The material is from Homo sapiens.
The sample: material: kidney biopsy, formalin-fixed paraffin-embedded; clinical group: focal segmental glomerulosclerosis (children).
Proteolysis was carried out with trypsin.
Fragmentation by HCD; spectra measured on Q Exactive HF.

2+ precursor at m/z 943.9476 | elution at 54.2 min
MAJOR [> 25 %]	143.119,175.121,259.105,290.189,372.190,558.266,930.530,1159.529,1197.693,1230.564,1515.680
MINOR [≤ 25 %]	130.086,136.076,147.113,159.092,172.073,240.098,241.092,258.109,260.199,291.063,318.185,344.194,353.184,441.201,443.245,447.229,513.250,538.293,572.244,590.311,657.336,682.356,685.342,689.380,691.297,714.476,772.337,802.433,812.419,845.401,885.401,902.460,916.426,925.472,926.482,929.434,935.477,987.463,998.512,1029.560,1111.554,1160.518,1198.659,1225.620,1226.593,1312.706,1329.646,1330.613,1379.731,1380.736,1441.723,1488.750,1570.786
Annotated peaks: y1 +K 147.113, y2 +I 260.199, y4 +YD 538.293, y5 +F 685.342, y6 +C(+57.02) 845.401, y7 +A 916.426, y8 +A 987.463, y10 +GD 1159.529, y11 +A 1230.564, y13 +WV 1515.680, b2 +(+57.02)-SN 259.105, b3 +I 372.190, b4 +W 558.266, b5 +V 657.336, y1-NH3 130.086, b2-H2O 241.092, a3 344.194, int(DAA) 258.109, imm Y 136.076, imm W 159.092
Suggested sequence: (+57.02)-SNIWVAGDAAC(+57.02)FYDIK
Assignment confidence: 75%
Measured neutral mass: 1885.881 Da